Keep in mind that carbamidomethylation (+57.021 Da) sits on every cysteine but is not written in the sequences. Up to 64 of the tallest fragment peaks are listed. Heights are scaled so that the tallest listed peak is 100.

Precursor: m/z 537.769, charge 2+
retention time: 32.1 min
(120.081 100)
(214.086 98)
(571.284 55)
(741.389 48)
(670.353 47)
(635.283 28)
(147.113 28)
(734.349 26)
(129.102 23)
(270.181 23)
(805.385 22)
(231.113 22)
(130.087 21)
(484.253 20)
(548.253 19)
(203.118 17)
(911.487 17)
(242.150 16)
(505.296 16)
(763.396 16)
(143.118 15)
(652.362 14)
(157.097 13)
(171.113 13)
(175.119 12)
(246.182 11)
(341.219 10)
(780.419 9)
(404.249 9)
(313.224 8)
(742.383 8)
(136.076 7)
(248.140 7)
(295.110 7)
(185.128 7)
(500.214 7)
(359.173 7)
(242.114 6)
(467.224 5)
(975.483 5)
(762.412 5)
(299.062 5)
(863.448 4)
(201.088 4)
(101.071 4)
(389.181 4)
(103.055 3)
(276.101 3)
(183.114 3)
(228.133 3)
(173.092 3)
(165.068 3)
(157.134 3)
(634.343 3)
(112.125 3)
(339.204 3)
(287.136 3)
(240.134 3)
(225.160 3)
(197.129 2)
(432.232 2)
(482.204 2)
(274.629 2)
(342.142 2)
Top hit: FM[Oxidation]QFTGTVK - 99%
Mods: oxidation on M2; Molecular formula: C49H75N11O14S; Monoisotopic mass: 1073.5216 Da; Source protein: Peptidase M16 domain-containing protein (TPE_0594, S5ZSN0); Neutral mass: 1073.523 Da
Peak annotations: 101.07 = immonium Q, 120.08 = immonium F, 129.10 = y1-18, 130.09 = y1-17, 147.11 = y1, 231.11 = b2-64, 246.18 = y2, 295.11 = b2, 359.17 = b3-64, 404.25 = y4, 505.30 = y5, 652.36 = y6, 762.41 = y7-18, 763.40 = y7-17, 780.42 = y7

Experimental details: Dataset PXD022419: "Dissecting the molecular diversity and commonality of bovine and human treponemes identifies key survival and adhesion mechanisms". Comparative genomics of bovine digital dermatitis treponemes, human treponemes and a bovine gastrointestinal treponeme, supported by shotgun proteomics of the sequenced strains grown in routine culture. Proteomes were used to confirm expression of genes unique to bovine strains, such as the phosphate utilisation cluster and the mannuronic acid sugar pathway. Sample details: organism: Treponema pedis; material: cell pellet. Enzymatic digestion was performed using trypsin. These spectra were measured on Q Exactive.